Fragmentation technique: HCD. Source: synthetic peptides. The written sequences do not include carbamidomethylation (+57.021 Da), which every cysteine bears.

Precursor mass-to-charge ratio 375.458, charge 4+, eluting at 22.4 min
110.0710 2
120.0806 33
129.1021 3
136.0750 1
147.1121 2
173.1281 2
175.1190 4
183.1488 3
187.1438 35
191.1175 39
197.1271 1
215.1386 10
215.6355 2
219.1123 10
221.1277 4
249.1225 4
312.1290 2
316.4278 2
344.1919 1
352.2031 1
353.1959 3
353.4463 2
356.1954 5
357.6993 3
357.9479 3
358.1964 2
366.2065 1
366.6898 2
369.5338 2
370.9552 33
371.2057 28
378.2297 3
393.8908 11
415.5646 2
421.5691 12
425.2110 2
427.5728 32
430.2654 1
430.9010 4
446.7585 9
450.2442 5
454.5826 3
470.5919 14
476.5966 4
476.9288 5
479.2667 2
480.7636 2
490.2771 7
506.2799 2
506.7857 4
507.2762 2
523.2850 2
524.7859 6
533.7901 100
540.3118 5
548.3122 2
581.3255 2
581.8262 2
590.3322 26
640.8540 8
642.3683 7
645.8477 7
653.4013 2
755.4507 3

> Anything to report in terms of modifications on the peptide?
None.

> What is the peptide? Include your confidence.
AFTLSSHLTTHKR
Probability: 99%

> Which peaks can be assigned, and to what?
110.0710 -> imm H, 120.0806 -> imm F, 175.1190 -> y1+, 187.1438 -> internal TL-CO, 191.1175 -> a2+, 197.1271 -> internal TL-H2O, 215.1386 -> internal TL, 219.1123 -> b2+, 221.1277 -> internal FT-CO, 249.1225 -> internal FT, 312.1290 -> internal SSH, 356.1954 -> y9+++, 357.6993 -> y12++++, 357.9479 -> y12++++ isotope, 358.1964 -> y12++++ 2nd isotope, 370.9552 -> prec-H2O++++, 371.2057 -> prec-NH3++++, 378.2297 -> y6++, 393.8908 -> y10+++, 425.2110 -> internal LSSH, 427.5728 -> y11+++, 446.7585 -> y7++, 476.5966 -> y12+++, 476.9288 -> y12+++ isotope, 490.2771 -> y8++, 524.7859 -> y9-H2O++, 533.7901 -> y9++, 581.3255 -> y10-H2O++, 581.8262 -> y10-H2O++ isotope, 590.3322 -> y10++, 640.8540 -> y11++, 642.3683 -> y5+, 755.4507 -> y6+